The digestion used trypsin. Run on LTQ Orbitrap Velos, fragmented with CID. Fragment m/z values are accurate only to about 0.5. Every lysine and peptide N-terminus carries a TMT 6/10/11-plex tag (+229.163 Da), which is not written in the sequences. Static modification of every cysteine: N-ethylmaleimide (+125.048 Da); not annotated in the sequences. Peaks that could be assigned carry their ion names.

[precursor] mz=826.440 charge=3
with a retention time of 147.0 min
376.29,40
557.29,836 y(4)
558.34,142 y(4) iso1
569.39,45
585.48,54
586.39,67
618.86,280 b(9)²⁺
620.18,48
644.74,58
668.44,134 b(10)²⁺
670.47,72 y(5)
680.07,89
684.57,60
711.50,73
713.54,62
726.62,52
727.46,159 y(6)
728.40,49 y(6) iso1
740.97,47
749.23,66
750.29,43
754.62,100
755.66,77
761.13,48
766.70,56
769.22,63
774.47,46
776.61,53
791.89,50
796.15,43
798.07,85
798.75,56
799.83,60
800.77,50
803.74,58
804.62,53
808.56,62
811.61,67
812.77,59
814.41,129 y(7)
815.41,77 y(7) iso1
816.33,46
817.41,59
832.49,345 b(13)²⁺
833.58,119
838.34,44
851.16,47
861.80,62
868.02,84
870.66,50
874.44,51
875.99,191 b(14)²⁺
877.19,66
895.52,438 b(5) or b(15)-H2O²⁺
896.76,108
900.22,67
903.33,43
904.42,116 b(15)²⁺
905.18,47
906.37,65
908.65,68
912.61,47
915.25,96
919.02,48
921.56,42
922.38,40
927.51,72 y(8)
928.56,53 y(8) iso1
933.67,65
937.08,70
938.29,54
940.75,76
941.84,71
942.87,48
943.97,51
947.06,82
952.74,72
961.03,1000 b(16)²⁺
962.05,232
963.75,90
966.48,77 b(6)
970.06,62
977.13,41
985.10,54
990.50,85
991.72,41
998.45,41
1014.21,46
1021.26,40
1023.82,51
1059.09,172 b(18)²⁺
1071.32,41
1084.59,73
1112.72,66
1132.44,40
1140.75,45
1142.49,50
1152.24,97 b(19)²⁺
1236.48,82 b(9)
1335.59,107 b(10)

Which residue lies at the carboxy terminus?
R, that is, arginine.

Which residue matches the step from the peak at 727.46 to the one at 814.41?
A residue mass of 87.03, that of serine (S), matches the observed gap of 86.95.

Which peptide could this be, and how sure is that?
FMQQMAGNVVSQLSGLPVWR, 99%

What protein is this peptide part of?
Protein tweety homolog 2 (Ttyh2, Q3TH73), residues 173 to 192.

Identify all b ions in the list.
b6, b9, b10, b13, b14, b15, b16, b18 and b19.